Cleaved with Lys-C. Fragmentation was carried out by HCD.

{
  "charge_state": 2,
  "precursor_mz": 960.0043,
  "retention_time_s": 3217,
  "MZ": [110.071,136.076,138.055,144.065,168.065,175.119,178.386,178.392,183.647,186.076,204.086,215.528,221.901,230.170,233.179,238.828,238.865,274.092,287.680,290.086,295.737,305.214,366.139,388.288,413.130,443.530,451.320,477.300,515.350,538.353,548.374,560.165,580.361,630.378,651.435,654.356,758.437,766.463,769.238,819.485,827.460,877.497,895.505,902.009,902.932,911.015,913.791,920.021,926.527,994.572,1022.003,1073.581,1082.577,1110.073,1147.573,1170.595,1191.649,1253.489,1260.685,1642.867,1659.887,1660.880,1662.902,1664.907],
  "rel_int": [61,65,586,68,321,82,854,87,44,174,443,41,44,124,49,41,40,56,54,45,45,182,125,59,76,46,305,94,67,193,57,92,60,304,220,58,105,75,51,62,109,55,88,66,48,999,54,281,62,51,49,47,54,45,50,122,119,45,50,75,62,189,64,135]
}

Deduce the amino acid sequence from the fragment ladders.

The precursor sits at m/z 960.0043 with charge 2+, so the neutral mass is 1917.994 Da.

The y ladder begins at 19.018 (water plus a proton) and is read from the C-terminus:
y1 451.320: +432.302 = K(+304.21)
y2 538.353: +87.033 = S
y3 651.435: +113.082 = L/I
y4 766.463: +115.028 = D
y5 895.505: +129.042 = E
y6 994.572: +99.067 = V
Going from the last y ion to the whole peptide (MH+): 924.43 = an unassigned stretch

Here is the b series, read from the N-terminus and starting from a proton (1.007):
b2 515.350: +514.343 = a gap consistent with L/I + P, after taking off the terminal +304.21
b3 630.378: +115.028 = D
b4 758.437: +128.059 = Q

b 758.437 plus y 994.572 differs from the neutral mass plus two protons by 167.00 = S(+79.97)

Combined: [gap 514.343]DQS(+79.97)VEDLSK(+304.21). These steps give only the mass of each gap. L is written for L/I.

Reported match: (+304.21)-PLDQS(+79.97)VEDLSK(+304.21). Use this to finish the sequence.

(+304.21)-PL accounts for the 514.343 gap (calc. 514.344).
The peptide's calculated mass is 1917.995 Da.

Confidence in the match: 0.99
Matched peaks:
y1	451.320
y2	538.353
y3	651.435
y4	766.463
y5	895.505
y6	994.572
b2	515.350
b3	630.378
b4	758.437
y5-H2O	877.497
y8-H3PO4	1191.649
b5-H3PO4	827.460
b6-H3PO4	926.527
b8-H3PO4	1170.595
precursor-H3PO4^2+	911.015
tag ion	305.214